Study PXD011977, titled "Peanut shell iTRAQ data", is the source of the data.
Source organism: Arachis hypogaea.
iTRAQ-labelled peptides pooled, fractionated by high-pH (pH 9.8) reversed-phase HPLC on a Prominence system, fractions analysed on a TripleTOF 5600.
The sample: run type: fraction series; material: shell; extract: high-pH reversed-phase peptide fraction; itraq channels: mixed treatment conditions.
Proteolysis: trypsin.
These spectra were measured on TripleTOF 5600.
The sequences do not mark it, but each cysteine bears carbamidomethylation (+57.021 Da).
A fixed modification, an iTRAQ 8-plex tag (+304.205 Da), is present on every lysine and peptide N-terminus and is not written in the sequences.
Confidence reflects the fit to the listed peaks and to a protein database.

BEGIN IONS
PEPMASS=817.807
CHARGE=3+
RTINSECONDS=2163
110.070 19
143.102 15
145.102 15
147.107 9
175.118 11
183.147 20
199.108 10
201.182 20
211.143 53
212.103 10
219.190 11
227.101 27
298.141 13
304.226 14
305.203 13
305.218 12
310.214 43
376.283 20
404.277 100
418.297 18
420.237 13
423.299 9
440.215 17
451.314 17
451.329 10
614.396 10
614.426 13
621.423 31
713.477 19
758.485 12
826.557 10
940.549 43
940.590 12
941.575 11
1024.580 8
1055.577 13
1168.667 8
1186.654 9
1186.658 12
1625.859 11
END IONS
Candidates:
1. VPLVIPEVNPEAMHGIK	99%
Monoisotopic mass: 2450.4181 Da
Cleavages seen: 8 of 16
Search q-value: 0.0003
Fragment ions: 404.28 = b_1, 310.21 = internal PLV, 621.42 = y_3, 376.28 = a_1, 713.48 = b_4, 110.07 = imm. H, 451.31 = y_1, 440.22 = internal PEVN, 614.43 = b_3, 298.14 = internal PEA, 758.49 = y_4, 1625.86 = y_12, 826.56 = b_5, 423.30 = internal PLVI, 1186.65 = y_8, 1024.58 = y_16^2, 1168.67 = y_8-H2O